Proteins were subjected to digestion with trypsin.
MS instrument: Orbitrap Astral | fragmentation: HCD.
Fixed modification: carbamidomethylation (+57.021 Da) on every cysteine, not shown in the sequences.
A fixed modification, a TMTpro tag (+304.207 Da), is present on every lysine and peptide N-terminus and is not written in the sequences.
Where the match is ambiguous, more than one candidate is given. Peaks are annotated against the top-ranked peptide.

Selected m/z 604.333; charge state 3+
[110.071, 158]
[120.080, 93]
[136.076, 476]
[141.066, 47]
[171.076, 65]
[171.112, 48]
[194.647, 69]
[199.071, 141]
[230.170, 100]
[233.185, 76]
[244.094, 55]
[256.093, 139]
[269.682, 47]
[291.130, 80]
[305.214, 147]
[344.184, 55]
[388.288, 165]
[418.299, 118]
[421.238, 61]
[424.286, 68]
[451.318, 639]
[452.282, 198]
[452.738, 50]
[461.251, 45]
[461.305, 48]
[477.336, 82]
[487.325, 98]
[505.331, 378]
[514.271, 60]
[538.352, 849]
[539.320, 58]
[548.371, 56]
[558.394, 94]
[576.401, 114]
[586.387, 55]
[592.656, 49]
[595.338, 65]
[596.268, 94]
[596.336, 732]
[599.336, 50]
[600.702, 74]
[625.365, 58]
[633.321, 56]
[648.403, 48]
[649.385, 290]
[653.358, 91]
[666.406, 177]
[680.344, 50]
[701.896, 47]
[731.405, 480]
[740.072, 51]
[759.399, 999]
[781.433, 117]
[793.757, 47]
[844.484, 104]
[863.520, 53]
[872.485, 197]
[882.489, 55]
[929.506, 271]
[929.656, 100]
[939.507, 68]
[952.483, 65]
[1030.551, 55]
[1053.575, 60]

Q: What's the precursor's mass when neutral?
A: Neutral mass: 1809.977 Da; formula: (m/z − 1.00728) × 3.

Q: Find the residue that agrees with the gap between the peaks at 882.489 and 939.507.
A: The step is 57.018; glycine (G) has residue mass 57.021 and matches it.

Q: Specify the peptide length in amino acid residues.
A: 11 residues in total.

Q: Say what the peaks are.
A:
- 759.399: b4
- 538.352: y2
- 596.336: b3
- 451.318: y1
- 731.405: a4
- 136.076: imm. Y
- 649.385: y3-NH3
- 929.506: b6
- 452.282: b1
- 872.485: b5
- 666.406: y3
- 305.214: tag ion
- 781.433: y4
- 844.484: a5
- 120.080: imm. F
- 939.507: y6
- 424.286: a1
- 539.320: b2
- 244.094: int. DQ
- 882.489: y5
- 1030.551: b7
- 171.112: int. LG
- 648.403: y3-H2O
- 269.682: y2^2+
- 461.251: y6-H2O^2+

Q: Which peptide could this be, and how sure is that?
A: FSGYLGTDQSK (0.99)

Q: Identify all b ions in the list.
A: b1, b2, b3, b4, b5, b6 and b7.